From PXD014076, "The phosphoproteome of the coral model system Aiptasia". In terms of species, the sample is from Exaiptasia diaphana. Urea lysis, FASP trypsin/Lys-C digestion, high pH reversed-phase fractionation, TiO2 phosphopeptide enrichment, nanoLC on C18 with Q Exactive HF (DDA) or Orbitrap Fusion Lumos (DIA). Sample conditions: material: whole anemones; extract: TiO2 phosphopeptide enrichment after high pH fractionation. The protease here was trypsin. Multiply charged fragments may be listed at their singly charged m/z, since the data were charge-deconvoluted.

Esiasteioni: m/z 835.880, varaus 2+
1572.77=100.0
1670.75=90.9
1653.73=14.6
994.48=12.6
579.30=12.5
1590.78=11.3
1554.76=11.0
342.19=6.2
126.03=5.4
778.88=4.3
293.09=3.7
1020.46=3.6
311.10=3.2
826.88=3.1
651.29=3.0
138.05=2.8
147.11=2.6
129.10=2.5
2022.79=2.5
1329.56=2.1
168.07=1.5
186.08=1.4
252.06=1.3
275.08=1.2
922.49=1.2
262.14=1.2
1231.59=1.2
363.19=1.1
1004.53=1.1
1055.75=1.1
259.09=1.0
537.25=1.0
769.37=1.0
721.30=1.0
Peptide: NARPAS[+79.9663]PFVNSSTDK, 0.99
Elemental formula: C67H108N21O27P
Matched intensity: 46%
Backbone bonds with an ion: 7 of 14
Organism: Exaiptasia diaphana
Order not fixed by the main ion series: N1-R3, P4-S6, P7-V9
Ions assigned:
1572.77=100.0 "?"
1670.75=90.9 "precursor"
1653.73=14.6 "?"
994.48=12.6 "y9"
579.30=12.5 "b6-H3PO4"
1590.78=11.3 "?"
1554.76=11.0 "?"
342.19=6.2 "b3"
126.03=5.4 "?"
778.88=4.3 "?"
293.09=3.7 "?"
1020.46=3.6 "b9"
311.10=3.2 "?"
826.88=3.1 "precursor-H2O^2+"
651.29=3.0 "y6"
138.05=2.8 "?"
147.11=2.6 "y1"
129.10=2.5 "y1-H2O"
2022.79=2.5 "?"
1329.56=2.1 "y12"
168.07=1.5 "?"
186.08=1.4 "?"
252.06=1.3 "?"
275.08=1.2 "?"
922.49=1.2 "b9-H3PO4"
262.14=1.2 "y2"
1231.59=1.2 "y12-H3PO4"
363.19=1.1 "y3"
1004.53=1.1 "?"
1055.75=1.1 "?"
259.09=1.0 "?"
537.25=1.0 "y5"
769.37=1.0 "?"
721.30=1.0 "?"